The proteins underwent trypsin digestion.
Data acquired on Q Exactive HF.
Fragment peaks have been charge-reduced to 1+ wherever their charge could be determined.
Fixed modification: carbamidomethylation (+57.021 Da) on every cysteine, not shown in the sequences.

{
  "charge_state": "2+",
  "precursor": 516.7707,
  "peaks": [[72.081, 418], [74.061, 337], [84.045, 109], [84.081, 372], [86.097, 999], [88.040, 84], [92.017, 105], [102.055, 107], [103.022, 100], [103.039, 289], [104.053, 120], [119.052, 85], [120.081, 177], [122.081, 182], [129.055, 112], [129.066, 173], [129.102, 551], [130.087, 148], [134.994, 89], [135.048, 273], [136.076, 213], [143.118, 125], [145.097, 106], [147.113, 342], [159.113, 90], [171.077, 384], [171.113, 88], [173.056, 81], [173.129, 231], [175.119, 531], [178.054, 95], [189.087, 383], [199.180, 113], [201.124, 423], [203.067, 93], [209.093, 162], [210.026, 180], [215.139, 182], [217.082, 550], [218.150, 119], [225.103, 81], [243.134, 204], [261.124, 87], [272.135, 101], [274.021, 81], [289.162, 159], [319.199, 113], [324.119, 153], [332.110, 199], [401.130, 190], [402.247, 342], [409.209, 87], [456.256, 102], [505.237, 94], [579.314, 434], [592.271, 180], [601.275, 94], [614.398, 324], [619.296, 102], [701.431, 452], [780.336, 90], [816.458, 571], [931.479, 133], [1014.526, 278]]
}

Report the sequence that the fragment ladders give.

Precursor: m/z 516.7707; charge: 2+; neutral mass: 1031.527 Da.

y series from the C-terminal end, starting value H2O + H+ (19.018):
y1 175.119: +156.101 = R
y2 289.162: +114.043 = N
y3 402.247: +113.085 = L/I
y5 614.398: +212.151 = a gap that could be L/I + V
y6 701.431: +87.033 = S
y7 816.458: +115.027 = D
y8 931.479: +115.021 = D
Spacing between the final y ion and MH+: 101.06 = T

b ladder as read from the N-terminus, with a proton (1.007) as the base:
b2 217.082: +216.075 = a gap that could be D + T, or E + S
b3 332.110: +115.028 = D

The steps fix TDDS[212.151]LNR, where a mass stands for residues that they leave open. L stands for leucine or isoleucine, which have the same mass.

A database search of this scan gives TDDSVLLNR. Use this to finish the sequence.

Gap 212.151 -> VL (212.152)
Calculated mass 1031.525 Da; observed 1031.527 Da.

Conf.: near certain, 99%
Ion assignments: 72.081 -> immonium V, 74.061 -> a1, 86.097 -> immonium L/I, 88.040 -> immonium D, 175.119 -> y1, 189.087 -> a2, 203.067 -> int DS, 217.082 -> b2, 272.135 -> y2-NH3, 289.162 -> y2, 332.110 -> b3, 401.130 -> b4-H2O, 402.247 -> y3, 614.398 -> y5, 701.431 -> y6, 816.458 -> y7, 931.479 -> y8